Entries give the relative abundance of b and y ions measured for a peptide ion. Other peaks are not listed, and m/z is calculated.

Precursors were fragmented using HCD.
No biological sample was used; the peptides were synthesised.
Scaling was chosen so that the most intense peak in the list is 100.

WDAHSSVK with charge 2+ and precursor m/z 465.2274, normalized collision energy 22
147.11; 46 y1 | 246.18; 2 y2 | 302.11; 47 b2 | 314.67; 37 y6^2 | 333.21; 5 y3 |
372.19; 13 y7^2 | 373.15; 11 b3 | 420.25; 22 y4 | 510.21; 9 b4 | 557.30; 26 y5 |
628.34; 100 y6 | 743.37; 94 y7 | 783.34; 26 b7

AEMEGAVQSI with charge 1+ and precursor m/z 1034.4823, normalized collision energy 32
132.10; 20 y1 | 201.09; 71 b2 | 219.13; 8 y2 | 332.13; 39 b3 | 347.19; 27 y3 |
446.26; 4 y4 | 461.17; 16 b4 | 518.19; 38 b5 | 589.23; 100 b6 | 688.30; 28 b7

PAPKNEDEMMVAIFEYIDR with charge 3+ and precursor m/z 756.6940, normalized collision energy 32
169.10; 17 b2 | 175.12; 23 y1 | 290.15; 8 y2 | 376.68; 3 b7^2 | 394.24; 2 b4 |
403.23; 9 y3 | 421.71; 3 y6^2 | 441.20; 7 b8^2 | 478.25; 2 y7^2 | 506.72; 31 b9^2 |
508.29; 2 b5 | 566.29; 34 y4 | 572.24; 27 b10^2 | 621.78; 14 b11^2 | 637.33; 3 b6 |
657.30; 9 b12^2 | 695.34; 39 y5 | 752.36; 5 b7 | 842.40; 100 y6 | 881.40; 13 b8 |
955.49; 49 y7 | 1012.44; 25 b9 | 1026.53; 62 y8 | 1050.49; 3 y17^2 | 1125.59; 20 y9 |
1143.48; 16 b10 | 1242.55; 3 b11 | 1256.63; 6 y10 | 1313.59; 5 b12

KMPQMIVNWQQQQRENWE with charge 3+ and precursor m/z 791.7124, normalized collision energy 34
148.06; 100 y1 | 260.14; 47 b2 | 334.14; 63 y2 | 414.73; 7 b7^2 | 448.18; 7 y3 |
471.75; 7 b8^2 | 485.25; 20 b4 | 564.79; 10 b9^2 | 616.29; 33 b5 | 628.82; 7 b10^2 |
729.38; 43 b6 | 733.33; 60 y5 | 828.45; 47 b7 | 861.38; 60 y6 | 942.49; 73 b8 |
963.48; 7 b15^2 | 989.44; 80 y7 | 1020.50; 27 b16^2 | 1117.50; 73 y8 | 1128.57; 23 b9 |
1245.56; 20 y9

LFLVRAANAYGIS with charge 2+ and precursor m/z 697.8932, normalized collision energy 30
106.05; 2 y1 | 219.13; 10 y2 | 261.16; 15 b2 | 276.16; 3 y3 | 374.24; 3 b3 |
439.22; 3 y4 | 443.27; 5 b8^2 | 478.79; 10 b9^2 | 588.83; 5 b11^2 | 629.41; 5 b5 |
700.45; 2 b6 | 771.49; 6 b7 | 885.53; 10 b8 | 922.47; 4 y9 | 956.57; 31 b9 |
1021.54; 4 y10 | 1119.63; 20 b10 | 1134.63; 7 y11 | 1176.65; 100 b11

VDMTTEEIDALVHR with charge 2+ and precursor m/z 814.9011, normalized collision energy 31
175.12; 48 y1 | 215.10; 42 b2 | 312.18; 34 y2 | 346.14; 16 b3 | 411.25; 37 y3 |
447.19; 14 b4 | 524.33; 18 y4 | 591.81; 21 y10^2 | 595.37; 78 y5 | 642.33; 11 y11^2 |
707.85; 16 y12^2 | 710.39; 88 y6 | 765.37; 13 y13^2 | 806.32; 6 b7 | 823.48; 66 y7 |
952.52; 85 y8 | 1034.43; 6 b9 | 1081.56; 75 y9 | 1182.61; 100 y10 | 1283.66; 58 y11 |
1414.70; 13 y12

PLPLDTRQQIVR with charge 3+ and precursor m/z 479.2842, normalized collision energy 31
175.12; 4 y1 | 211.14; 8 b2 | 450.77; 29 y7^2 | 508.29; 7 y8^2 | 564.83; 9 y9^2 |
613.35; 100 y10^2 | 669.90; 6 y11^2

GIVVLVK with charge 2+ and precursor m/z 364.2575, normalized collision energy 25
147.11; 10 y1 | 171.11; 26 b2 | 246.18; 18 y2 | 270.18; 6 b3 | 279.20; 5 y5^2 |
359.27; 21 y3 | 369.25; 2 b4 | 458.33; 31 y4 | 557.40; 100 y5

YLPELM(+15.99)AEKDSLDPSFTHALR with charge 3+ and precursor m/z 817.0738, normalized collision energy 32
175.12; 8 y1 | 248.65; 2 y4^2 | 277.15; 16 b2 | 288.20; 5 y2 | 299.18; 2 y5^2 |
359.24; 3 y3 | 372.71; 2 y6^2 | 416.23; 3 y7^2 | 464.75; 62 y8^2 | 496.30; 10 y4 |
522.27; 6 y9^2 | 597.35; 16 y5 | 622.33; 2 y11^2 | 743.89; 3 y13^2 | 744.42; 15 y6 |
808.41; 8 y14^2 | 831.45; 14 y7 | 843.93; 3 y15^2 | 917.44; 7 y16^2 | 928.50; 100 y8 |
973.99; 10 y17^2 | 1038.51; 2 y18^2 | 1043.53; 19 y9 | 1087.03; 39 y19^2 | 1243.64; 3 y11 |
1358.67; 7 y12

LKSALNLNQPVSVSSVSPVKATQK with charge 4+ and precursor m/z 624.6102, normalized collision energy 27
147.11; 2 y1 | 242.19; 7 b2 | 275.17; 1 y2 | 314.19; 1 b6^2 | 370.74; 3 b7^2 |
376.22; 2 y3 | 386.24; 3 y7^2 | 400.26; 3 b4 | 427.76; 12 b8^2 | 429.76; 4 y8^2 |
447.26; 2 y4 | 479.29; 2 y9^2 | 491.79; 21 b9^2 | 505.29; 38 y15^3 | 513.34; 6 b5 |
522.81; 7 y10^2 | 540.31; 3 b10^2 | 566.32; 30 y11^2 | 575.35; 2 y5 | 589.85; 2 b11^2 |
615.86; 12 y12^2 | 627.38; 11 b6 | 659.37; 66 y13^2 | 708.91; 14 y14^2 | 740.47; 8 b7 |
757.43; 100 y15^2 | 771.47; 6 y7 | 821.46; 5 y16^2 | 854.51; 8 b8 | 858.50; 7 y8 |
878.48; 4 y17^2 | 957.57; 1 y9 | 982.57; 9 b9 | 1044.60; 2 y10 | 1131.64; 3 y11

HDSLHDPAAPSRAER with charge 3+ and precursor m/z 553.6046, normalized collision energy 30
175.12; 5 y1 | 253.09; 16 b2 | 340.13; 4 b3 | 353.15; 2 b6^2 | 437.20; 1 b8^2 |
453.21; 7 b4 | 477.76; 100 y9^2 | 535.27; 3 y10^2 | 590.27; 2 b5 | 603.80; 9 y11^2 |
660.34; 4 y12^2 | 703.86; 24 y13^2 | 705.30; 26 b6 | 742.85; 2 b14^2 | 761.37; 16 y14^2 |
954.51; 3 y9